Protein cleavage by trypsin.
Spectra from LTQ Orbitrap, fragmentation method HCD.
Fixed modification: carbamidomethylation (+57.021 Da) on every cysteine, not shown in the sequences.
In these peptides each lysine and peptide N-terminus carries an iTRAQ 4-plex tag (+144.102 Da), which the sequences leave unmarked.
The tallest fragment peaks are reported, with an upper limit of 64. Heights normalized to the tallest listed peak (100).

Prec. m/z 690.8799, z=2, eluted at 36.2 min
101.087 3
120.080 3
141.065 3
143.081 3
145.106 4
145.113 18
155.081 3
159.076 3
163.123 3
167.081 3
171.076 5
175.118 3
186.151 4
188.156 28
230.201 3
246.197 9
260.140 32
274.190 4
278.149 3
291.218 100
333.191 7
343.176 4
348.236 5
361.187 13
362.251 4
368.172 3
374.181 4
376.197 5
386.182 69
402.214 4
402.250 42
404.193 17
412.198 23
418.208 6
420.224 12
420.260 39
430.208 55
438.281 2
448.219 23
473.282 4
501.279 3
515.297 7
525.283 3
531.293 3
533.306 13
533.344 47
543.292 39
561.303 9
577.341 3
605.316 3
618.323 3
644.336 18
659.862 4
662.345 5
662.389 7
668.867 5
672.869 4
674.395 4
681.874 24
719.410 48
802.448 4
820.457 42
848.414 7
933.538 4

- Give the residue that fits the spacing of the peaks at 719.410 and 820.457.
  They sit 101.047 apart, and that matches threonine (T) (residue mass 101.048).

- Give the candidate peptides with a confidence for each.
  1. DTSITGELEK, very high, 99%

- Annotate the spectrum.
  y1 at 291.218 | b3-H2O at 430.208 | y5 at 719.410 | y3 at 533.344 | y6 at 820.457 | y2-H2O at 402.250 | y2 at 420.260 | b4-H2O at 543.292 | b1 at 260.140 | prec-H2O^2+ at 681.874 | b3 at 448.219 | b5-H2O at 644.336 | b2 at 361.187 | a4 at 533.306 | a3 at 420.224 | b4 at 561.303 | y4 at 662.389 | b7 at 848.414 | a2 at 333.191 | b5 at 662.345 | y6-H2O at 802.448 | b2-H2O at 343.176 | y7 at 933.538 | y1-NH3 at 274.190 | int(TG) at 159.076 | int(TG-H2O) at 141.065

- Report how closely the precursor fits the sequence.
  Referenced to the computed m/z of 690.8767, the error is +4.7 ppm.